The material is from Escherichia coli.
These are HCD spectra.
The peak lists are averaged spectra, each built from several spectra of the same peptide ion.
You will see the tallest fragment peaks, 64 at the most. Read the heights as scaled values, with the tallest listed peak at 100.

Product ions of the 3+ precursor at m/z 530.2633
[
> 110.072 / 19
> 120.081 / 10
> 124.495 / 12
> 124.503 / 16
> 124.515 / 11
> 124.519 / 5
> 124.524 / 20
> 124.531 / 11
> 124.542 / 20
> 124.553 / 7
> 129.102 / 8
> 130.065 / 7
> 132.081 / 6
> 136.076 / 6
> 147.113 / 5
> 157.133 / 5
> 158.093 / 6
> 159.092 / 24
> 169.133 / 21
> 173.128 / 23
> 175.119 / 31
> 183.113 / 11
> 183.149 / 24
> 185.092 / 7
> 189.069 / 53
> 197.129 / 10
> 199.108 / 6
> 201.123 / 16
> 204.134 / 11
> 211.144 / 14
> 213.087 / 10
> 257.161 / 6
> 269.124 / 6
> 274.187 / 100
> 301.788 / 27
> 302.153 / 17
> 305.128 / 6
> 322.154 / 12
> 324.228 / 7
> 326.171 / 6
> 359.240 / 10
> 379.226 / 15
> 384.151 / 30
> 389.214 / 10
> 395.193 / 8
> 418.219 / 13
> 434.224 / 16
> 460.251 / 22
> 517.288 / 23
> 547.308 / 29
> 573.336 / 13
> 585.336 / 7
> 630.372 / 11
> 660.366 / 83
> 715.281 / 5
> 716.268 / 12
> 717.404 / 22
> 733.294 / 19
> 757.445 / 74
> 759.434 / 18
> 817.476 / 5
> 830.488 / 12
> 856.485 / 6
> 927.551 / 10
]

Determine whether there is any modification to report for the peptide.
Nope.

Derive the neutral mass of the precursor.
That works out to 1587.768 Da: (m/z − 1.00728) × 3.

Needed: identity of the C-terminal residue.
The residue is arginine (R).

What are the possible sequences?
WYGPNDPVSLADVR
ID confidence: high, 99%

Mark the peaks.
175.119 (y1) | 274.187 (y2) | 389.214 (y3) | 460.251 (y4) | 573.336 (y5) | 660.366 (y6) | 759.434 (y7) | 856.485 (y8) | 733.294 (b6) | 158.093 (y1-NH3) | 257.161 (y2-NH3) | 715.281 (b6-H2O) | 716.268 (b6-NH3) | 322.154 (a2) | 269.124 (internal GPN) | 384.151 (internal GPND) | 136.076 (Y immonium) | 159.092 (W immonium)